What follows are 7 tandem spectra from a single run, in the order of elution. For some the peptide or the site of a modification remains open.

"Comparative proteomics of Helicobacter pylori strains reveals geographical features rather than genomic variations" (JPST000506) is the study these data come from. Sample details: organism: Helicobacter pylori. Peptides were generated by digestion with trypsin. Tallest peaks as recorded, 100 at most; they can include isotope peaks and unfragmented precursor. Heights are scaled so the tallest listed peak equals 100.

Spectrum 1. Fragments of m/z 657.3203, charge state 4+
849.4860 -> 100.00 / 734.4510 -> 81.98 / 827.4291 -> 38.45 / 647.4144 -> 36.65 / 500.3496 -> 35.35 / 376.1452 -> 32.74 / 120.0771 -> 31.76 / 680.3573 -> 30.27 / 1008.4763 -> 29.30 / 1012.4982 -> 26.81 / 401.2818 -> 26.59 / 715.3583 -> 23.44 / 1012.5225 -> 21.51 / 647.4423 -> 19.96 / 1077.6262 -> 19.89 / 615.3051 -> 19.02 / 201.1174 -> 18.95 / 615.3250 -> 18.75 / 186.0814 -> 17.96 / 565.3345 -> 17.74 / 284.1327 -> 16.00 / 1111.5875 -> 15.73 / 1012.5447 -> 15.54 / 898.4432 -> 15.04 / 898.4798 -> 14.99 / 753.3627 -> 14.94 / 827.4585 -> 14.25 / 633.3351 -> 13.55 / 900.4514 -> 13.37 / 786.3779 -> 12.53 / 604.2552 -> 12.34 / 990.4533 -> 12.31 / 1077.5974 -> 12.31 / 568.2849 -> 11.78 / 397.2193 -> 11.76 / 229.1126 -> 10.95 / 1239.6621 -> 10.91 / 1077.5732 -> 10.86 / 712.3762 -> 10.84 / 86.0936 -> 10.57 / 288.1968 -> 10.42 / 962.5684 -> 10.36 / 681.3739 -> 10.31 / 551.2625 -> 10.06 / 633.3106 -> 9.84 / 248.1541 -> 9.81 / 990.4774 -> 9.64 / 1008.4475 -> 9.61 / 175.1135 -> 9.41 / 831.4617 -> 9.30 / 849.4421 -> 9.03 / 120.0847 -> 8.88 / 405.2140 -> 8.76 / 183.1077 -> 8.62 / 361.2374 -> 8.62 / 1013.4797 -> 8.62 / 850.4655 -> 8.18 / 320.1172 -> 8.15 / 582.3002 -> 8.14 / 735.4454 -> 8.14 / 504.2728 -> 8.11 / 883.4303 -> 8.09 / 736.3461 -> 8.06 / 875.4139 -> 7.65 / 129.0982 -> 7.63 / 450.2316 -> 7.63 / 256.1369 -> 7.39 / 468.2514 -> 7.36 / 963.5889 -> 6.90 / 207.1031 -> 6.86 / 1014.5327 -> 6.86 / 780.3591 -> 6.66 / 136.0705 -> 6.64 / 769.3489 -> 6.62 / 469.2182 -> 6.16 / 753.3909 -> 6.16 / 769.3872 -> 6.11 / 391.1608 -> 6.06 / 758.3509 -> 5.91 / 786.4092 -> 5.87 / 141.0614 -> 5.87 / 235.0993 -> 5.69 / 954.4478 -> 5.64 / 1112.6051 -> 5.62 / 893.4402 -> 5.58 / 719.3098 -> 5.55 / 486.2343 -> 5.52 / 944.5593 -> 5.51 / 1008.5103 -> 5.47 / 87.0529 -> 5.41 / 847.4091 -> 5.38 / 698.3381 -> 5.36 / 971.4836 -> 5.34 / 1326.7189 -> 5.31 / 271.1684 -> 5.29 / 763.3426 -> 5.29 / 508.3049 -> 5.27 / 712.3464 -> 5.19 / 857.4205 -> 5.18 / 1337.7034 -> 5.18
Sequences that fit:
#1 ANPWLGNFAAGNSSQVNAFN[Deamidated]GFITK (almost certain, 99%)
Theoretical neutral mass: 2625.2612 Da; Error: -3.5 ppm; Matched intensity: 18%; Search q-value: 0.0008
Annotated peaks: immonium L/I 86.0936, y3 361.2374, y7-H2O^2+ 405.2140, b4 469.2182, y4 508.3049, y5 565.3345, b5 582.3002, y6 680.3573, y13-H2O^2+ 698.3381, b7-NH3 736.3461, b7 753.3627, y7 827.4291, y8 898.4798, b8 900.4514, b9-NH3 954.4478, b9 971.4836, y9 1012.4982, y10 1111.5875

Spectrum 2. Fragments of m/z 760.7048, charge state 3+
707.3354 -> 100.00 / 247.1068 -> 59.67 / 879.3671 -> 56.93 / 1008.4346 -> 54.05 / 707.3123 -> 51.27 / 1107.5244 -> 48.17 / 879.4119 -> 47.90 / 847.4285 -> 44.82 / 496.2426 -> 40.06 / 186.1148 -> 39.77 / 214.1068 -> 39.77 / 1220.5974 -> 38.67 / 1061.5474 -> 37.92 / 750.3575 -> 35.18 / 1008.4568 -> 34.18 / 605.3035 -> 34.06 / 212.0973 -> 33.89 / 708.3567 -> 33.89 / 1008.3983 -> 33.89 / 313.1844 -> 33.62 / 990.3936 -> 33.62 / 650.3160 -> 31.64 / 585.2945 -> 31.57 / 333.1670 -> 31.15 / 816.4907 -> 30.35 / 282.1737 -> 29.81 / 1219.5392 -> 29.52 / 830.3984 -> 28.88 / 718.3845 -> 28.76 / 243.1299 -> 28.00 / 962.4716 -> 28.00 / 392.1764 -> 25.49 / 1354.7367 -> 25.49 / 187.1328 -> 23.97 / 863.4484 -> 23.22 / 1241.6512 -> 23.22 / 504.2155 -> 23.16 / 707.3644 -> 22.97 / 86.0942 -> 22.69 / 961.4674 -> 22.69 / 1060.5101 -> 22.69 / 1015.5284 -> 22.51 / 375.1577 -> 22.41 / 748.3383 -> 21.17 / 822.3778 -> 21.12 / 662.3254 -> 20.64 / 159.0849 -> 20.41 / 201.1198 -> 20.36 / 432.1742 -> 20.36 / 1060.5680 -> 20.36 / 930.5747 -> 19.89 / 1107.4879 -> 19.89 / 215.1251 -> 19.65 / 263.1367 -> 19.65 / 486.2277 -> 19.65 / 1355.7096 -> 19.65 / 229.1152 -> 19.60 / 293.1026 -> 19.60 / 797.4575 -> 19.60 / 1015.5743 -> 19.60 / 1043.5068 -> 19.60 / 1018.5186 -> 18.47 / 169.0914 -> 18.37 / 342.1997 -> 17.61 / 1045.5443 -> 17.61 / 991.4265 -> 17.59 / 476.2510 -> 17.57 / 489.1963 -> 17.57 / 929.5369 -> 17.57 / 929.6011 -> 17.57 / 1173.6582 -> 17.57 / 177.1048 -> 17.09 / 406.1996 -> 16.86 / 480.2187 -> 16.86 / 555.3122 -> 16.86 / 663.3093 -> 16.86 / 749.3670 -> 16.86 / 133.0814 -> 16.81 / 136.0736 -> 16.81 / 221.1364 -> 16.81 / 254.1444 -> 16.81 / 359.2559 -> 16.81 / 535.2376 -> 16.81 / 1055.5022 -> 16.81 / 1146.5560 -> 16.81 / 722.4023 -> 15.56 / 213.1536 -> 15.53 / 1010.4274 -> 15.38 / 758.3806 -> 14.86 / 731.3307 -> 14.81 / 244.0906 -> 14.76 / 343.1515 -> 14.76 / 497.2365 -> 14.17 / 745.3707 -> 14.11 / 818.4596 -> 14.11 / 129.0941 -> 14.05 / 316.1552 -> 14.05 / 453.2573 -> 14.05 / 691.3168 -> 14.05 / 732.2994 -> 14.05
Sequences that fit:
#1 NVVYEIENVLVEGDPNYE[Carbamidomethyl]K (about even, 60%)
#2 NVVYEIENVLVEGDPNYEK[Carbamidomethyl] (less likely, 5%)
#3 other (less likely, 35%)
Annotated peaks, assuming the first: immonium L/I 86.0942, immonium Y 136.0736, b3 313.1844, y2-NH3 316.1552, internal-YEI 406.1996, b4 476.2510, y3 496.2426, b5 605.3035, y5 707.3354, y12-H2O^2+ 708.3567, b6 718.3845, y6 822.3778, b7-NH3 830.3984, b7 847.4285, y7 879.3671, b8 961.4674, y8 1008.4346, b9-NH3 1043.5068, b9 1060.5101, y9 1107.4879, y10 1220.5974

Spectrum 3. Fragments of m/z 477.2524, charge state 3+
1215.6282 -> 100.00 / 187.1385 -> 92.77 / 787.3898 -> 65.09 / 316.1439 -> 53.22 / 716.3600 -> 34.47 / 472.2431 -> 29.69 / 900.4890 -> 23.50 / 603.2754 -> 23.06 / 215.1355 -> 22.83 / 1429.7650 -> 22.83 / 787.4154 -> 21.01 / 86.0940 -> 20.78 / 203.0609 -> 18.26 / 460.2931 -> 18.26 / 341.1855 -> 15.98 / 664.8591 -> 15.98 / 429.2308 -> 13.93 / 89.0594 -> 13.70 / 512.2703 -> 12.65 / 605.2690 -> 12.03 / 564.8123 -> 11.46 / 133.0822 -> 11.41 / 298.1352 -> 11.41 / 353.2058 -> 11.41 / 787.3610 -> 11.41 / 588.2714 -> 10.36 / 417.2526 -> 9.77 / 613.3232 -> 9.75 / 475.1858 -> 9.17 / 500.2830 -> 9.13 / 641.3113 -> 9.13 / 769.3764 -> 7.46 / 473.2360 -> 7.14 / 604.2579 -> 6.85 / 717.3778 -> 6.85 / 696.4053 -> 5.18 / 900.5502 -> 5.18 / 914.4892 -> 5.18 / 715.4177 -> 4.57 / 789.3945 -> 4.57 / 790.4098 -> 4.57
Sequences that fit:
#1 TLSDLIAIMMH[Carbamidomethyl]K (about even, 40%)
#2 TLSDLIAIMM[Carbamidomethyl]HK (less likely, 25%)
#3 TLSDLIAIMMHK[Carbamidomethyl] (less likely, 10%)
#4 other (less likely, 25%)
Annotated peaks, assuming the first: immonium L/I 86.0940, b2 215.1355, y3 472.2431, b5-H2O 512.2703, y4 603.2754, y11^2+ 664.8591, b7-H2O 696.4053, y5 716.3600, y6 787.3898, y7 900.4890, y10 1215.6282, parent 1429.7650

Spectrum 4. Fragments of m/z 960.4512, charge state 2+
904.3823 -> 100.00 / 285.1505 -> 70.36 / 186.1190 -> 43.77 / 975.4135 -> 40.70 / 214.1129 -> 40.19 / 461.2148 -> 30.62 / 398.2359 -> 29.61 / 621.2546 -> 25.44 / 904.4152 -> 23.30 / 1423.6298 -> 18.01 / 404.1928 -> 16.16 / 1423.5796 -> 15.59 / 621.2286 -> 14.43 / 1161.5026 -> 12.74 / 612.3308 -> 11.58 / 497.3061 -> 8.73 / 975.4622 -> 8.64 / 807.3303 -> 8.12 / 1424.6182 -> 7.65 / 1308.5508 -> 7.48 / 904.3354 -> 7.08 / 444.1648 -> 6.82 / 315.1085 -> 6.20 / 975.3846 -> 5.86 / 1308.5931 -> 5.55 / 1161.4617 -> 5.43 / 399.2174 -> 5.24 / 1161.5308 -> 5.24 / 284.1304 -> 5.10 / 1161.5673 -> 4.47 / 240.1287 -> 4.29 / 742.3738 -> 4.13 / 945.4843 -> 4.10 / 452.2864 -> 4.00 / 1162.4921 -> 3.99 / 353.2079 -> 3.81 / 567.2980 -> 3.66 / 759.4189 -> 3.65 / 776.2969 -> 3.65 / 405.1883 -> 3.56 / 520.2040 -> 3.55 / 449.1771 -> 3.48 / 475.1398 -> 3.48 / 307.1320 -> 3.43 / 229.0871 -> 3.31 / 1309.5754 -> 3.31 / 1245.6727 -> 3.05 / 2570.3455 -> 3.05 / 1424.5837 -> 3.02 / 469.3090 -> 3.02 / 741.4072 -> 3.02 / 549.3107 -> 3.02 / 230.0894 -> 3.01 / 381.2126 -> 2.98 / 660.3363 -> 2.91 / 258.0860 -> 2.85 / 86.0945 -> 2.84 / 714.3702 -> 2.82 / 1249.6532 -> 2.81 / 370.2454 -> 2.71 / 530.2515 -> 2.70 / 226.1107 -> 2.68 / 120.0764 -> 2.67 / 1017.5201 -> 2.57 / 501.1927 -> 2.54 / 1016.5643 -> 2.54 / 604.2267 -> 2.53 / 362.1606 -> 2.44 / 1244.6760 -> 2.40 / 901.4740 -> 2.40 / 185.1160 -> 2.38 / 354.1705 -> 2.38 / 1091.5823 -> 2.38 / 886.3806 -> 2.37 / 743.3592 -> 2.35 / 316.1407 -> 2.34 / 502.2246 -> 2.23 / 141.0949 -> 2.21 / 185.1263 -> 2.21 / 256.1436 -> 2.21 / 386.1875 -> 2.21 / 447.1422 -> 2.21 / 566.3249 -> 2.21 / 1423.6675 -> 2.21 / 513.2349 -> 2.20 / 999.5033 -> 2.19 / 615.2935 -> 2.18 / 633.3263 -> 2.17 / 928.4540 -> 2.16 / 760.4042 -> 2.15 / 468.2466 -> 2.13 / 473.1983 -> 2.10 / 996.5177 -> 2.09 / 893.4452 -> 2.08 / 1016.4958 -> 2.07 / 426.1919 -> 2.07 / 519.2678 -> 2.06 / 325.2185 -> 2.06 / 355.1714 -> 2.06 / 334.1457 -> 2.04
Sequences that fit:
#1 [Carbamidomethyl]-GVALVDFWAPWC[Carbamidomethyl]GPC[Carbamidomethyl]K (more likely than not, 70%)
#2 other (less likely, 30%)
Annotated peaks: immonium L/I 86.0945, internal-AL 185.1263, b3 285.1505, internal-C[Carbamidomethyl]GP 315.1085, a4 370.2454, b4 398.2359, y3 404.1928, internal-FWA 405.1883, internal-PWC[Carbamidomethyl] 444.1648, internal-DFW 449.1771, y4 461.2148, a5 469.3090, internal-C[Carbamidomethyl]GPC[Carbamidomethyl] 475.1398, b5 497.3061, internal-PWC[Carbamidomethyl]G 501.1927, y5-NH3 604.2267, b6 612.3308, y5 621.2546, b7-H2O 741.4072, y6 807.3303, y7 904.3823, b8 945.4843, y8 975.4135, b9 1016.4958, y9 1161.5026, y10 1308.5508, y11 1423.5796, y11 isotope 1424.5837

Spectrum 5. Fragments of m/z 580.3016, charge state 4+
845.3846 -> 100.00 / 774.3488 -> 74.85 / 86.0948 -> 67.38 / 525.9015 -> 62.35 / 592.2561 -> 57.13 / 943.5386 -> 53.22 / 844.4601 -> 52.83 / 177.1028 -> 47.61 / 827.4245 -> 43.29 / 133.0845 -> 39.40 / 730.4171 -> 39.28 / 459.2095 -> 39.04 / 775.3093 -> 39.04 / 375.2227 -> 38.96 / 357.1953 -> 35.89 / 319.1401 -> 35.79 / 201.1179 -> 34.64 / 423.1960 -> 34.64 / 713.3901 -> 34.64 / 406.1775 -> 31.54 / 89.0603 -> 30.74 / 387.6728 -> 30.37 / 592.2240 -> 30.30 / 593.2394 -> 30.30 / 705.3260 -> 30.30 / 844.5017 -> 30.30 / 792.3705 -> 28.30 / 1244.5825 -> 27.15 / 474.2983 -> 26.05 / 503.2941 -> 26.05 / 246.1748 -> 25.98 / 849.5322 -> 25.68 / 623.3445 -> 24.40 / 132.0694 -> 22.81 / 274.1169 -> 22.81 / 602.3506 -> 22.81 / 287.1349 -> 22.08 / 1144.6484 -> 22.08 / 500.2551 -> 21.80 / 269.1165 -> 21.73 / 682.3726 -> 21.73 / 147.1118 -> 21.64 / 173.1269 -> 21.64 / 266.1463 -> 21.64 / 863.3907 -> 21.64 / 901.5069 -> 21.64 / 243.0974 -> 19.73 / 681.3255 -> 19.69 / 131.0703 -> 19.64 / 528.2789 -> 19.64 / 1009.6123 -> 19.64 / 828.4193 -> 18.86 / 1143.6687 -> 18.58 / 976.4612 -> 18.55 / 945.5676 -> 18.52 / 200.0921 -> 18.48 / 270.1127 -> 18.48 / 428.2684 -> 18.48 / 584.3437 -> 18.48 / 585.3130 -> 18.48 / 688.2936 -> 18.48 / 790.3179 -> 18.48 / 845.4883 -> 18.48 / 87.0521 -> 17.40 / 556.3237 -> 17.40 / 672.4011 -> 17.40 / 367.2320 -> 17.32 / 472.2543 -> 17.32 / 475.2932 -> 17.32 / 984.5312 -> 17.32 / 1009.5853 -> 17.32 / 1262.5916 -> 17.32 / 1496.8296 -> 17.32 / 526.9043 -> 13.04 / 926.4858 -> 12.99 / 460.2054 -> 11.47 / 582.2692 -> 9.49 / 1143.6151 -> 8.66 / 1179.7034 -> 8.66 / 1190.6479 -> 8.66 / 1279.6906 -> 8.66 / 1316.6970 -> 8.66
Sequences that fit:
#1 [Carbamidomethyl]-FNSADISALAQSLVNQQVEVK (more likely than not, 70%)
#2 other (less likely, 30%)
Annotated peaks: immonium L/I 86.0948, y1 147.1118, a1 177.1028, internal-AQS 287.1349, b2 319.1401, y6-NH3^2+ 357.1953, y3 375.2227, b3 406.1775, y4 474.2983, y5-H2O 584.3437, y5-NH3 585.3130, y5 602.3506, b6-NH3 688.2936, b6 705.3260, y6-NH3 713.3901, y6 730.4171, b7-H2O 774.3488, y7-NH3 827.4245, y7 844.4601, b8-H2O 845.3846, b8 863.3907, y8-NH3 926.4858, y8 943.5386, b9 976.4612, y10 1143.6151, b12-H2O 1244.5825, b12 1262.5916

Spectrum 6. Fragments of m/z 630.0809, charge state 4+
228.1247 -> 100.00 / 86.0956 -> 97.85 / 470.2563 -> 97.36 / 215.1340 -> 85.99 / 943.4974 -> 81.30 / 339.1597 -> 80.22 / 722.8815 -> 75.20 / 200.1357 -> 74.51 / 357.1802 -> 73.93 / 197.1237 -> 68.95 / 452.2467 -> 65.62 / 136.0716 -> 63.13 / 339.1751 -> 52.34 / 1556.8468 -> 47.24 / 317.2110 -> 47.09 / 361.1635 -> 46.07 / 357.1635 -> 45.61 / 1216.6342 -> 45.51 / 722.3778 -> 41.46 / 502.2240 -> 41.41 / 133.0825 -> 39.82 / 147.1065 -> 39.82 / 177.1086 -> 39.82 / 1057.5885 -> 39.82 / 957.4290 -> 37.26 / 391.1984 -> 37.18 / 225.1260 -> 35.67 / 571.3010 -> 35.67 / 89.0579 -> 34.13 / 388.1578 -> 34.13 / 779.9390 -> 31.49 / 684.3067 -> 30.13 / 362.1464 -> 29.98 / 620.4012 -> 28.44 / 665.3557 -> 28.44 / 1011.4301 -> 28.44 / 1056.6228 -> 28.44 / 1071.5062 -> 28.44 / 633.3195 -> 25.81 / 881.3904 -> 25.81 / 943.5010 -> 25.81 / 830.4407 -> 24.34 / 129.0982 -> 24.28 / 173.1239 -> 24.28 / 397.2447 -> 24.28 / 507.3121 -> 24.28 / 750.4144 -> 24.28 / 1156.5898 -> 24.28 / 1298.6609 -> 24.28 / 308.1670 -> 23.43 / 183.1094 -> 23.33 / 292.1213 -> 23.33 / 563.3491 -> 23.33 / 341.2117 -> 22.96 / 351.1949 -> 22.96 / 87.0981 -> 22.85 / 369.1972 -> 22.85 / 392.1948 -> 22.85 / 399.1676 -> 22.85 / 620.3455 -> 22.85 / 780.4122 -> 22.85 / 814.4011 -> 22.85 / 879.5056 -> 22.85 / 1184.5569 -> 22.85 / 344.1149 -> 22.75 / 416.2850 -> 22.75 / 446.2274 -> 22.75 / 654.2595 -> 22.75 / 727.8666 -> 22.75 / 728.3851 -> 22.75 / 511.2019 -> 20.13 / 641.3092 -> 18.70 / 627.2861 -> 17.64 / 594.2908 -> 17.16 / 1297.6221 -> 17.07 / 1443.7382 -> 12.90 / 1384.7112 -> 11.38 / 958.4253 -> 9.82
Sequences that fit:
#1 EINLYQSLLNLC[Carbamidomethyl]LH[Carbamidomethyl]EGFVGIK (about even, 50%)
#2 EINLYQSLLNLC[Carbamidomethyl]LHE[Carbamidomethyl]GFVGIK (less likely, 20%)
#3 other (less likely, 30%)
Annotated peaks, assuming the first: immonium L/I 86.0956, immonium L/I isotope 87.0981, y4-NH3^2+ 200.1357, b2-H2O 225.1260, b3-H2O 339.1597, b3 357.1802, internal-NLY 391.1984, y4 416.2850, b4-H2O 452.2467, b4 470.2563, y5 563.3491, b5 633.3195, y11^2+ 665.3557, y12^2+ 722.3778, b8-H2O 943.4974, y8 943.5010, y10 1216.6342, y12 1443.7382, y13 1556.8468

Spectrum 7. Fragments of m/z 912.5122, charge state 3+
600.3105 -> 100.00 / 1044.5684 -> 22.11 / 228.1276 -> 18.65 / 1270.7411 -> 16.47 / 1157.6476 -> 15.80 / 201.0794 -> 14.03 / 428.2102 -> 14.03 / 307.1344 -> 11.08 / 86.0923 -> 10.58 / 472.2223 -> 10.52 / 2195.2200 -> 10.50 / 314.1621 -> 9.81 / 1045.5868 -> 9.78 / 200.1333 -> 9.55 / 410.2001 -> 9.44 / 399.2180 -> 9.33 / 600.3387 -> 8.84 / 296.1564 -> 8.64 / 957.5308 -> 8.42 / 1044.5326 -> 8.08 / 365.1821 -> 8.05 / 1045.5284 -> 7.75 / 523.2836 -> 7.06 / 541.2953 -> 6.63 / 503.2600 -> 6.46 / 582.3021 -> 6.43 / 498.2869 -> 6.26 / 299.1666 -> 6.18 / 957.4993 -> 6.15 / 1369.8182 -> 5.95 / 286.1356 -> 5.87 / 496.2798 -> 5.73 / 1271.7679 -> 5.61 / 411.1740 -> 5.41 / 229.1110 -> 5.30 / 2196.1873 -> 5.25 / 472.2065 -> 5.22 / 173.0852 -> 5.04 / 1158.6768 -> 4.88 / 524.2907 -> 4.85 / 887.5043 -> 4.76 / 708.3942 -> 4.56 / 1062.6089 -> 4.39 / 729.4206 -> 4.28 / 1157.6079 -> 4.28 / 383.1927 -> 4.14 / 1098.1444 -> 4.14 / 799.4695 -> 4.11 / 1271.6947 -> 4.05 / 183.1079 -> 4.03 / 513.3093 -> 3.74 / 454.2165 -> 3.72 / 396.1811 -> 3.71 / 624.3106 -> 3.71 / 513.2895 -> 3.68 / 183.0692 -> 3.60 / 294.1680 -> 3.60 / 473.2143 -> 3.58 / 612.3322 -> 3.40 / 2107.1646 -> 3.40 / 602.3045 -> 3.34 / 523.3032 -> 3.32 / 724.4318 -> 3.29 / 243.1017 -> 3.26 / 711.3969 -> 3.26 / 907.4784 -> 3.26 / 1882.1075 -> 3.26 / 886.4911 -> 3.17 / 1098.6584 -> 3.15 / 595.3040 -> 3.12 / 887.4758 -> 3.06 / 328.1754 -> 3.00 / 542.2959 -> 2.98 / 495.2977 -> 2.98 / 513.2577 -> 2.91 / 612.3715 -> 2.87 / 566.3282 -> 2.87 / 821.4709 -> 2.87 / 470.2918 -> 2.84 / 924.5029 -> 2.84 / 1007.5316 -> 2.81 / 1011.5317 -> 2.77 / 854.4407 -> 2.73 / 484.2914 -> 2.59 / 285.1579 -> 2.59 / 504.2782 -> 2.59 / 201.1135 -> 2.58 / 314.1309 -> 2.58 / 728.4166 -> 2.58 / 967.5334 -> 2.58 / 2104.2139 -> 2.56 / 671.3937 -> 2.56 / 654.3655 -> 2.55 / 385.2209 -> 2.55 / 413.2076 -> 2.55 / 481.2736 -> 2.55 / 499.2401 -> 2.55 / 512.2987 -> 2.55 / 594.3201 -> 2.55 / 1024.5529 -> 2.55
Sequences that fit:
#1 EALNIAQNLGLDLVLISASAKPPVC[Carbamidomethyl]K as its M+1 isotope (highly likely, 85%)
#2 other (less likely, 15%)
Theoretical neutral mass: 2733.5099 Da; Matched intensity: 43%
Annotated peaks: internal-NLG 285.1579, b3-H2O 296.1564, b4-H2O 410.2001, b4 428.2102, internal-PPVC[Carbamidomethyl] 454.2165, y4 503.2600, a5 513.3093, b5-H2O 523.2836, b5-H2O isotope 524.2907, b5 541.2953, b5 isotope 542.2959, b6-H2O 594.3201, b6-NH3 595.3040, y5 600.3105, b6 612.3322, y6-NH3 711.3969, y6 728.4166, y6 isotope 729.4206, y7 799.4695, b8 854.4407, y8 886.4911, y9 957.5308, b9 967.5334, b10-NH3 1007.5316, b10 1024.5529, y10 1044.5684, y11 1157.6476, y12 1270.7411, y13 1369.8182